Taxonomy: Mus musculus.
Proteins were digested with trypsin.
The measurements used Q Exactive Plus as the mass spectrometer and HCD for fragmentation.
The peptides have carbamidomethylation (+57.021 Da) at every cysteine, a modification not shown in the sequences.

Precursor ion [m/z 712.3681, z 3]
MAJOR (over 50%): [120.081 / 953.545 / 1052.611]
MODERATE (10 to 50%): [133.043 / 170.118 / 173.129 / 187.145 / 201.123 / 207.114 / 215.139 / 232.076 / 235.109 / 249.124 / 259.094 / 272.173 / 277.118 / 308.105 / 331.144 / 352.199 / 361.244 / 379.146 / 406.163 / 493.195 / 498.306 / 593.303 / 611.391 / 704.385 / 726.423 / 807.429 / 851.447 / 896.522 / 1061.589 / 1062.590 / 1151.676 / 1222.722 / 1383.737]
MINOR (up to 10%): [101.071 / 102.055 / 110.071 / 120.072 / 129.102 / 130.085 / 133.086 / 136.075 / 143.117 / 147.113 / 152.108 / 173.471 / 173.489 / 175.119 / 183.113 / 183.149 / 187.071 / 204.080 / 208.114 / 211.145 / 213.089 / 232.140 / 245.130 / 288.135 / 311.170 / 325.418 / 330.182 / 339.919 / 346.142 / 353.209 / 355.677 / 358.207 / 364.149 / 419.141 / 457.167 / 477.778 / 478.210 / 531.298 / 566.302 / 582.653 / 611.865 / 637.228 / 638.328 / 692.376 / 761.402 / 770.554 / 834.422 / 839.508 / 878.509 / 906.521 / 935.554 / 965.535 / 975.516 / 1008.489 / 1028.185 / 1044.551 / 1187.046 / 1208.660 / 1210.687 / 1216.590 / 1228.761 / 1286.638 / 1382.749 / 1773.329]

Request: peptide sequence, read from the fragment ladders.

The precursor at m/z 712.3681, charge 3+, has a neutral mass of 2134.082 Da.

Reading from the C-terminal end, the y series starts at water plus a proton (19.018):
y1 147.113: +128.095 = K
y(n) 361.244: +214.131 = a gap (could be L/I + T, in either order)
y(n) 498.306: +137.062 = H
y(n) 611.391: +113.085 = L/I
y(n) 726.423: +115.032 = D
y(n) 839.508: +113.085 = L/I
y(n) 896.522: +57.014 = G
y(n) 953.545: +57.023 = G
y(n) 1052.611: +99.066 = V
y(n) 1151.676: +99.065 = V
y(n) 1222.722: +71.046 = A
y(n) 1382.749: +160.027 = C(+57.02)
Last y ion to MH+: 752.34 = an open gap

Partial sequence: [752.34]CAVVGGLDLH[214.131]K. Leu and Ile weigh the same, so both are written L.

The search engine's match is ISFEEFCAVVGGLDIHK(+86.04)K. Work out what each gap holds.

ISFEEF accounts for the 752.34 gap (calc. 752.338).
K(+86.04) accounts for the 214.131 gap (calc. 214.132).
Whole peptide: calculated 2134.077 Da, measured 2134.082.

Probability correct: 90%
Peak annotations: 102.055 (imm E), 110.071 (imm H), 120.081 (imm F), 129.102 (y1-H2O), 130.085 (y1-NH3), 133.043 (imm C(cam)), 147.113 (y1), 173.129 (a2), 183.113 (b2-H2O), 201.123 (b2), 204.080 (CA-CO internal), 207.114 (SF-CO internal), 232.076 (CA internal), 235.109 (SF internal), 249.124 (FE-CO internal), 259.094 (EE internal), 277.118 (FE internal), 308.105 (FC internal), 330.182 (b3-H2O), 331.144 (CAV internal), 346.142 (SFE-H2O internal), 352.199 (HK(+86.04) internal), 361.244 (y2), 364.149 (SFE internal), 379.146 (FCA internal), 406.163 (FEE internal), 478.210 (FCAV internal), 493.195 (SFEE internal), 498.306 (y3), 611.391 (y4), 611.865 (y11^2), 726.423 (y5), 839.508 (y6), 878.509 (y7-H2O), 896.522 (y7), 953.545 (y8), 1052.611 (y9), 1151.676 (y10), 1222.722 (y11), 1382.749 (y12)